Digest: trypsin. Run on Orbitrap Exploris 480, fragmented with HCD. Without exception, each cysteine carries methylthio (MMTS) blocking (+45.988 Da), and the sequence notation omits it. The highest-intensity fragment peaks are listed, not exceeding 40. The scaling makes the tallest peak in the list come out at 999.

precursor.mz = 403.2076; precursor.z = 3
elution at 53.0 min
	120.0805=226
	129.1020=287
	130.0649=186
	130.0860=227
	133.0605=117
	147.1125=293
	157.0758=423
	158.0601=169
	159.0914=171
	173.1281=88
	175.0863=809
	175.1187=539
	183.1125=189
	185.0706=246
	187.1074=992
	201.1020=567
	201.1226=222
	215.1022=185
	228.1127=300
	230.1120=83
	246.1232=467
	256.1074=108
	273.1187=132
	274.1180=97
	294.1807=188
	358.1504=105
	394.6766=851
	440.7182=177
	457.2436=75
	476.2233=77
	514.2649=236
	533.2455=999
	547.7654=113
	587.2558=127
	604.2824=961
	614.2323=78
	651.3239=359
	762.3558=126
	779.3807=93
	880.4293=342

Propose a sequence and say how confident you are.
{"LDVTQHGYFK": "99%"}

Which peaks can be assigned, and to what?
120.08: immonium F
129.10: y1-H2O
130.09: y1-NH3
147.11: y1
201.12: a2
294.18: y2
358.15: internal HGY
440.72: y7++
457.24: y3
514.26: y4
547.77: y9++
651.32: y5
762.36: y6-NH3
779.38: y6
880.43: y7

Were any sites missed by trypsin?
None present.